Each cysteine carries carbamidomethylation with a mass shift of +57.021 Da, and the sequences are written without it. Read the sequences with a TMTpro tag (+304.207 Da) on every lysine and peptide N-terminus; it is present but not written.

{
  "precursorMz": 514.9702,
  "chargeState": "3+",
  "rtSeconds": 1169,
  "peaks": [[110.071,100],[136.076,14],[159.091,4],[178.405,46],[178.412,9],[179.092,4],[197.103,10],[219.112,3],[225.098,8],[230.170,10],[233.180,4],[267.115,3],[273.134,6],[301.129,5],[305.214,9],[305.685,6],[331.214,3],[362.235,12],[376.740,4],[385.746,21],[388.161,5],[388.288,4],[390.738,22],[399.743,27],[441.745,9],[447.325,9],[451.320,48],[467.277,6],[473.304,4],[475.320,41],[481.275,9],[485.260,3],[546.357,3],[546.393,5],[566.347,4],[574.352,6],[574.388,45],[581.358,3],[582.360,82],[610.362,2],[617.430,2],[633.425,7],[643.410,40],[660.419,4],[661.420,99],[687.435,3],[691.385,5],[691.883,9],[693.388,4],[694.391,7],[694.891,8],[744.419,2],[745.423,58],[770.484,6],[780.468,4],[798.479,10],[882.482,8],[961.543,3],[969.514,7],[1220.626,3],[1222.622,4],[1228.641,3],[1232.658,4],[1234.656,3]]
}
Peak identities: 451.320 y1, 582.360 y2, 745.423 y3, 882.482 y4, 441.745 y4++, 969.514 y5, 485.260 y5++, 362.235 b1, 475.320 b2, 574.388 b3, 661.420 b4, 798.479 b5, 399.743 b5++, 961.543 b6, 481.275 b6++, 643.410 b4-H2O, 780.468 b5-H2O, 390.738 b5-H2O++, 447.325 a2, 546.393 a3, 633.425 a4, 770.484 a5, 197.103 int SH-CO, 225.098 int SH, 273.134 int HY-CO, 301.129 int HY, 388.161 int SHY, 110.071 imm. H, 136.076 imm. Y, 305.214 intact tag
Shortlist:
#1 GIVSHYMK [99%]
Molecular formula: C58[13C]14H117N13[15N]4O17S
Theoretical neutral mass: 1541.8885 Da
Precursor mass error: +0.2 ppm
Cleavages seen: 7 of 7
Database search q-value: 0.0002
Source protein: Zinc finger protein 462 (ZNF462, Q96JM2)
Species: Homo sapiens
Measured neutral mass: 1541.889 Da

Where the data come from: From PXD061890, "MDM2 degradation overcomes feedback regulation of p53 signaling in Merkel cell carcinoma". Species of origin: Homo sapiens. Digestion: trypsin. The peptide ions were fragmented by HCD; the mass spectrometer was Orbitrap Fusion Lumos.